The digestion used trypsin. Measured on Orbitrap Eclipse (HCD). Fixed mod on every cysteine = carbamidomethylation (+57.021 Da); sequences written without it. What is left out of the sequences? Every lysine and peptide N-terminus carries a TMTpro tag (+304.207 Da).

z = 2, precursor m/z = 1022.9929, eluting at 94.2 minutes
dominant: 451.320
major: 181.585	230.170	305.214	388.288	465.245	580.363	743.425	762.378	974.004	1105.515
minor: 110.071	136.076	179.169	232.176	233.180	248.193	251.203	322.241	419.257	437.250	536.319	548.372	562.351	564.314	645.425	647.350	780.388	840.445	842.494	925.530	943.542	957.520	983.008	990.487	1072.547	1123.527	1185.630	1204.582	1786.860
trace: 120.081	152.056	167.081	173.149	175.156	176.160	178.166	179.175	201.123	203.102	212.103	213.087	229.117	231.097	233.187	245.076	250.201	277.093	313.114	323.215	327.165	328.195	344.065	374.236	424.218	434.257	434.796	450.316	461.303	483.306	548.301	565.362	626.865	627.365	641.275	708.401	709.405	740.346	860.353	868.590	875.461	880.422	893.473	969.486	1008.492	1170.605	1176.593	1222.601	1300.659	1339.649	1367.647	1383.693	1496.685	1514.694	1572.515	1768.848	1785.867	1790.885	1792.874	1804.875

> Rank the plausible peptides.
CVT[Phospho]DIDDVYEK
Posterior probability: 99%

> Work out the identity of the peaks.
136.08  Imm-Y
201.12  internal DI-CO
229.12  internal DI
305.21  tag ion
437.25  a1
451.32  y1
465.25  b1
536.32  a2
562.35  y2-H2O
564.31  b2
580.36  y2
647.35  b3-H3PO4
743.43  y3
762.38  b4-H3PO4
842.49  y4
860.35  b4
875.46  b5-H3PO4
957.52  y5
974.00  p-H3PO4^2+
990.49  b6-H3PO4
1072.55  y6
1105.52  b7-H3PO4
1185.63  y7
1204.58  b8-H3PO4
1300.66  y8
1367.65  b9-H3PO4
1383.69  y9-H3PO4
1496.69  b10-H3PO4